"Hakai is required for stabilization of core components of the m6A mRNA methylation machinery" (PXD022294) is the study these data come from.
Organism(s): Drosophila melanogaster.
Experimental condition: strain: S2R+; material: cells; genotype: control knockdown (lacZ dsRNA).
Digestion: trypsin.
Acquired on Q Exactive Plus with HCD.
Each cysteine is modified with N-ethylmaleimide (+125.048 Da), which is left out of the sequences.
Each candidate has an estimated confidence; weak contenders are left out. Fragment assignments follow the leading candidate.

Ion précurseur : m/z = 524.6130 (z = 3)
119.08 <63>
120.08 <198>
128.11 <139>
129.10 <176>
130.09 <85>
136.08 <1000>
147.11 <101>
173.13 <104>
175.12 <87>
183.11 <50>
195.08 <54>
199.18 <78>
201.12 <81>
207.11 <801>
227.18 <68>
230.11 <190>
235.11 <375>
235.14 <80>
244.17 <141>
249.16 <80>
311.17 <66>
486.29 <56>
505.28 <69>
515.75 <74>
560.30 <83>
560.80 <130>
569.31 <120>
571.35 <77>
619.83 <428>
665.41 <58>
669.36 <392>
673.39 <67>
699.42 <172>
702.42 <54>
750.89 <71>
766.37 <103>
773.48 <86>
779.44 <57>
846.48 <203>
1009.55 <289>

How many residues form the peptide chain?
Number of residues: 13.

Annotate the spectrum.
ion	m/z
y1	147.11
y4	486.29
y6	699.42
y7	846.48
y8	1009.55
y8²⁺	505.28
y9²⁺	569.31
y10²⁺	619.83
y11²⁺	669.36
y12²⁺	750.89
b2	235.11
y1-H2O	129.10
y1-NH3	130.09
y9-H2O²⁺	560.30
y9-NH3²⁺	560.80
a2	207.11
internal-VT-CO	173.13
internal-VT-H2O	183.11
internal-VT	201.12
internal-TQ	230.11
immonium F	120.08
immonium Y	136.08

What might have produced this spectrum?
AYVTQYFGRPLEK
ID confidence: 99%